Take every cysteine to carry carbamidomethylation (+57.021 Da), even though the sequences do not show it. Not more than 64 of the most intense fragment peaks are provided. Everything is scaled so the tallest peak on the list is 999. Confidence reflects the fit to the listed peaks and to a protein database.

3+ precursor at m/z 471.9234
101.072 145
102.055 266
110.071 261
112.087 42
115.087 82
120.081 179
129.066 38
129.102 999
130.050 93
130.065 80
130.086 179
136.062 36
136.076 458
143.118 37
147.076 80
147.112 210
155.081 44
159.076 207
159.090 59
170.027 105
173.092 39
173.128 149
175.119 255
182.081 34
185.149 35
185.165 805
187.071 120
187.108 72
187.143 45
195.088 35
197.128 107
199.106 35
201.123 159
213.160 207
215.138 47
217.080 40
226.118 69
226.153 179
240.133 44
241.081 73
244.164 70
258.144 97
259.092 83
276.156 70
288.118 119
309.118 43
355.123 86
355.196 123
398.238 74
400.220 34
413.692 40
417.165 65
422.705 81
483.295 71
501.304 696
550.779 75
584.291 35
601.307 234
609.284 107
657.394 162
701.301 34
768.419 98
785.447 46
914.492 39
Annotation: 147.11: y1, 276.16: y2, 501.30: y4, 657.39: y6, 785.45: y7, 914.49: y8, 550.78: y10 2+, 601.31: y11 2+, 213.16: b2, 129.10: y1-H2O, 130.09: y1-NH3, 258.14: y2-H2O, 483.30: y4-H2O, 768.42: y7-NH3, 185.17: a2, 288.12: TGE internal, 355.20: PKE internal, 417.17: TGEE internal, 101.07: immonium Q, 102.06: immonium E
Top candidate: IVTGEEQGVPKEK (confidence 0.99)
Molecular formula: C61H104N16O22; Calculated monoisotopic mass: 1412.7511 Da; Matched intensity: 54%; Bonds covered: 8 of 12; Organism: Homo sapiens

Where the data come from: The origin of the sample is Homo sapiens. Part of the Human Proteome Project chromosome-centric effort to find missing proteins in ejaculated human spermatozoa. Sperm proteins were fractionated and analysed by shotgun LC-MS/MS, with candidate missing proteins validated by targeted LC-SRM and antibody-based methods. For these spectra the fragmentation method was HCD.